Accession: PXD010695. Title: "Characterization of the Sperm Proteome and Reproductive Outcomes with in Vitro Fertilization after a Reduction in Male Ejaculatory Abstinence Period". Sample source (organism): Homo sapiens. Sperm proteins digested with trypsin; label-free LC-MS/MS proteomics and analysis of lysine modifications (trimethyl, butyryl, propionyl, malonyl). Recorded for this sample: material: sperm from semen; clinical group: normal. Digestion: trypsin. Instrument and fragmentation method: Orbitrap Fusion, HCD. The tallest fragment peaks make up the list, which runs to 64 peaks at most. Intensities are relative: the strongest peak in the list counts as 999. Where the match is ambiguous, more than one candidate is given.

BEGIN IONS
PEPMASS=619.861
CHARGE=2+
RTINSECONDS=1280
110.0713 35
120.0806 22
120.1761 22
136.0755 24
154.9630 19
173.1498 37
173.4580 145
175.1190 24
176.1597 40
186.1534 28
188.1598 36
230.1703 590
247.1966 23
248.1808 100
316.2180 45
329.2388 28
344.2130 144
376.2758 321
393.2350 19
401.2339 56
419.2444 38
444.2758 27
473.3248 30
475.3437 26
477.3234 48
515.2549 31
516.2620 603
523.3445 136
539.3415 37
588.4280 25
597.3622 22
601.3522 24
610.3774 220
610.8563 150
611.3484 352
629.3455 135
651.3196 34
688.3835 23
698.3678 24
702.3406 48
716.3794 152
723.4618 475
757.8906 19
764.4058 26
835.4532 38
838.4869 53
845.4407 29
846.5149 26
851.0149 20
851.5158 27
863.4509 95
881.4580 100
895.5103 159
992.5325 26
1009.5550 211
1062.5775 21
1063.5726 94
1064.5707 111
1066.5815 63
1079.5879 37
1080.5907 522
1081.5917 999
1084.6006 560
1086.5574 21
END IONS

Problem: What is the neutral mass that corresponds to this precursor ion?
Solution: Using (m/z − 1.00728) × 2, the mass is 1237.707 Da.

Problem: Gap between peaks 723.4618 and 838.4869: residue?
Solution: Subtraction gives 115.0251, which matches the residue mass of aspartate (D) (115.0269).

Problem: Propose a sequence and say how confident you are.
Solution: [+229.1629]-NGDLSFK[+229.1629] (99%)

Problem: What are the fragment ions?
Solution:
- 376.2758: y1 +K[+229.1629]
- 523.3445: y2 +F
- 610.3774: y3 +S
- 723.4618: y4 +L
- 838.4869: y5 +D
- 895.5103: y6 +G
- 344.2130: b1 +[+229.1629]-N
- 401.2339: b2 +G
- 516.2620: b3 +D
- 629.3455: b4 +L
- 716.3794: b5 +S
- 863.4509: b6 +F
- 698.3678: b5-H2O
- 845.4407: b6-H2O
- 316.2180: a1
- 601.3522: a4
- 688.3835: a5
- 835.4532: a6
- 610.8563: precursor-H2O^2+
- 611.3484: precursor-NH3^2+
- 120.0806: F immonium
- 230.1703: tag ion

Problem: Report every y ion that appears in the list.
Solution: y1, y2, y3, y4, y5 and y6.